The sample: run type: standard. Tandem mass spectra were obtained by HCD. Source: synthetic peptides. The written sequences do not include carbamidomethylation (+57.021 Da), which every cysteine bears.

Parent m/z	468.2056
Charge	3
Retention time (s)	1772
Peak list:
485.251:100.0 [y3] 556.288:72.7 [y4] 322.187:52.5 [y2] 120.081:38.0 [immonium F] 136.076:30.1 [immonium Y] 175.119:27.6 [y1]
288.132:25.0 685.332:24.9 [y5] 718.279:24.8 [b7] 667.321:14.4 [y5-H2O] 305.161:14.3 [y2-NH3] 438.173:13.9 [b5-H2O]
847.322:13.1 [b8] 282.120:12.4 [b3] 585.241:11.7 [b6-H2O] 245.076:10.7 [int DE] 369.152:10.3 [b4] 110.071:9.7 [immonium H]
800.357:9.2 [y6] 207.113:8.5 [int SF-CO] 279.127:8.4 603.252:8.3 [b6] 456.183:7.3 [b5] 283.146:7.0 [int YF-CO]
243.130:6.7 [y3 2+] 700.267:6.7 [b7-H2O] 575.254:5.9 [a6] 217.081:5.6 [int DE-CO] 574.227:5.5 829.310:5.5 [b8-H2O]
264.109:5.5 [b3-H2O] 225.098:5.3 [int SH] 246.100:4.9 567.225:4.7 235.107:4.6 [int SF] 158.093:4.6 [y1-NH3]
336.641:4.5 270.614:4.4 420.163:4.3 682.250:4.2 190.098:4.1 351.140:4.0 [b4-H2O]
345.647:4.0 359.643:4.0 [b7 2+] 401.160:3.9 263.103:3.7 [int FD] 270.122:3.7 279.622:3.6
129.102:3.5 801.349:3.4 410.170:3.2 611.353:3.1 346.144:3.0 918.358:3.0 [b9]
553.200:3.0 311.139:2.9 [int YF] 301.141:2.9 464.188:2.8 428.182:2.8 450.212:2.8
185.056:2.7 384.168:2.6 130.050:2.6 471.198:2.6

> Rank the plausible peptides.
GSHSSFDEAYFR
Conf.: 99%